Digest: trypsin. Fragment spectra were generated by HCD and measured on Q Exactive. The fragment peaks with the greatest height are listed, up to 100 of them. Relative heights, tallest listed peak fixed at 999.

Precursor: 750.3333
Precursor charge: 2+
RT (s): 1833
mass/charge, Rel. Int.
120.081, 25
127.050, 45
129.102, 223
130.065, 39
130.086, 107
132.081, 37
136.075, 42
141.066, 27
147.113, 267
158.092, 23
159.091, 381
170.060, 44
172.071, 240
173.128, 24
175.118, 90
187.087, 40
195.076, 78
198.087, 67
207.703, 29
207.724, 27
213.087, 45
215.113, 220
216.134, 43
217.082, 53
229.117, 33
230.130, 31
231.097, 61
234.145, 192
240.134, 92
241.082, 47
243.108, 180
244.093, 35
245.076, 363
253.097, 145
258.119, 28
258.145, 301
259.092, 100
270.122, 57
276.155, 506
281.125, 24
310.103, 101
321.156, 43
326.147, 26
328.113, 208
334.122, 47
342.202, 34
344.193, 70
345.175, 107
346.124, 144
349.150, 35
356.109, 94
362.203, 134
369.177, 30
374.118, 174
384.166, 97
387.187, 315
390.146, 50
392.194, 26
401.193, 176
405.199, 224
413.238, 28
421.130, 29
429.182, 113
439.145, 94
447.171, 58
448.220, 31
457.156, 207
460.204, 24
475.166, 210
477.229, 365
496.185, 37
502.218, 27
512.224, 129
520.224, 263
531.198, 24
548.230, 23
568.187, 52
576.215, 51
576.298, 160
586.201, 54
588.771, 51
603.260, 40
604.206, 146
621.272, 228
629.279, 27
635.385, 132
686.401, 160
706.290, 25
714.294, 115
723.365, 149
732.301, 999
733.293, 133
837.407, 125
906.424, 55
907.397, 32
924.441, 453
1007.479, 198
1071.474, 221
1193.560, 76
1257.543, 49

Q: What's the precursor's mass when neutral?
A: Computed: 1498.652 Da. Method: (m/z − 1.00728) × 2.

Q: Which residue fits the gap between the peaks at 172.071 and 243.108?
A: Gap: 71.037 | Match: alanine (A) | Residue mass: 71.037

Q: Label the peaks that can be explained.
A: 147.113 (y1); 234.145 (y2); 362.203 (y3); 477.229 (y4); 576.298 (y5); 723.365 (y6); 837.407 (y7); 924.441 (y8); 1071.474 (y9); 1257.543 (y10); 629.279 (y10++); 172.071 (b3); 243.108 (b4); 129.102 (y1-H2O); 130.086 (y1-NH3); 216.134 (y2-H2O); 344.193 (y3-H2O); 345.175 (y3-NH3); 460.204 (y4-NH3); 906.424 (y8-H2O); 1007.479 (y9-CH4SO); 1193.560 (y10-CH4SO); 512.224 (b6-CH4SO); 215.113 (a4); 349.150 (SNF internal); 448.220 (SNFV internal); 496.185 (M[+15.9949]SNF internal); 120.081 (F immonium); 159.091 (W immonium)

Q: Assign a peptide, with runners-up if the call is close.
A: GGGAWM[+15.9949]SNFVDQSK
Probability correct: 99%

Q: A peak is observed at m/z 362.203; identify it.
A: m/z: 362.203 | Ion: y3 | Description: the last 3 residues (QSK), charge 1+

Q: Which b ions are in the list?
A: b3 and b4.